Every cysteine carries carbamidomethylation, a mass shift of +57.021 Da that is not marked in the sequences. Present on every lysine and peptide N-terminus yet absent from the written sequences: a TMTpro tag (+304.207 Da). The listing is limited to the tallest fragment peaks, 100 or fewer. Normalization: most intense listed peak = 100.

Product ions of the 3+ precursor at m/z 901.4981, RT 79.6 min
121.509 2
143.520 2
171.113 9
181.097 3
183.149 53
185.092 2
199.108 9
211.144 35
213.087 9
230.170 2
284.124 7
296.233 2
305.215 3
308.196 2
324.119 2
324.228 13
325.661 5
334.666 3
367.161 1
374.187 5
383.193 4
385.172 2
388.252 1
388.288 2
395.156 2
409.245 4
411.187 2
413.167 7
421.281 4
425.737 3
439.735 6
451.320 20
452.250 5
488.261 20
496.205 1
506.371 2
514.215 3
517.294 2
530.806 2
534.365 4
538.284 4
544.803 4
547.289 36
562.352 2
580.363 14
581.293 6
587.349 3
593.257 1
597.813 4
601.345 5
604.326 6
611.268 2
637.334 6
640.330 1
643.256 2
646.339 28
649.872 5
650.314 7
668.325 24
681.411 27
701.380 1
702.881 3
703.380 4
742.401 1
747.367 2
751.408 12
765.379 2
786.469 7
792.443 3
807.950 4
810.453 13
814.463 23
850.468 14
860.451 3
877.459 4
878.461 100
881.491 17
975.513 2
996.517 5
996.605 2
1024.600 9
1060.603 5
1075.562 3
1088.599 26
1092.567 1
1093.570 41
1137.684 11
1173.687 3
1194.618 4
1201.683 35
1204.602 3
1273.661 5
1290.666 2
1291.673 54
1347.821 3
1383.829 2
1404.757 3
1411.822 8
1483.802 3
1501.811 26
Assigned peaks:
y1: 451.320
y2: 580.363
y3: 681.411
y4: 810.453
y5: 881.491
y6: 996.517
y7: 1093.570
y7²⁺: 547.289
y8: 1194.618
y8²⁺: 597.813
y9: 1291.673
y9²⁺: 646.339
y10: 1404.757
y10²⁺: 702.881
y11: 1501.811
y11²⁺: 751.408
y12²⁺: 807.950
b1: 452.250
b2: 581.293
b3: 668.325
b4: 765.379
b5: 878.461
b6: 975.513
b7: 1088.599
b8: 1201.683
b10: 1411.822
y2-H2O: 562.352
y4-H2O: 792.443
y7-H2O: 1075.562
y7-H2O²⁺: 538.284
y9-H2O: 1273.661
y9-H2O²⁺: 637.334
y11-H2O: 1483.802
y11-H2O²⁺: 742.401
b2-CH4SO: 517.294
b3-CH4SO: 604.326
b3-H2O: 650.314
b4-CH4SO: 701.380
b4-H2O: 747.367
b5-CH4SO: 814.463
b5-H2O: 860.451
b7-CH4SO: 1024.600
b8-CH4SO: 1137.684
b10-CH4SO: 1347.821
a3: 640.330
a5: 850.468
a7: 1060.603
a8: 1173.687
a10: 1383.829
internal PT-CO: 171.113
internal PT-H2O: 181.097
internal PI-CO: 183.149
internal SP: 185.092
internal PT: 199.108
internal PI: 211.144
internal PD: 213.087
internal PDA: 284.124
internal PIP: 308.196
internal IPI: 324.228
internal TPDA: 385.172
internal PLPT: 409.245
internal PTPD: 411.187
internal PDAE: 413.167
internal PIPI: 421.281
internal PDAET: 514.215
internal PIPIL: 534.365
internal PTPDAE: 611.268
internal PDAETE: 643.256
intact tag: 305.215
y10²⁺+i: 703.380
Putative IDs:
1) M[Oxidation]ESPIPILPLPTPDAETEK, 99%
PTMs: oxidation on M1; Elemental formula: C109[13C]14H202N22[15N]4O38S; Theoretical neutral mass: 2701.4745 Da; Precursor error: -0.8 ppm; Explained intensity: 89%; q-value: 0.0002; Precursor neutral mass: 2701.472 Da; Stretches of unproven order: none

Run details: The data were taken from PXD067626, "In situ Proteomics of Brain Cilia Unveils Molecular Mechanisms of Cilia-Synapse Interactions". The sample material stems from Mus musculus. Sample details: extract: streptavidin-enriched biotinylated proteins; fraction: fraction 5. The protease here was trypsin. Tandem mass spectra were obtained by HCD.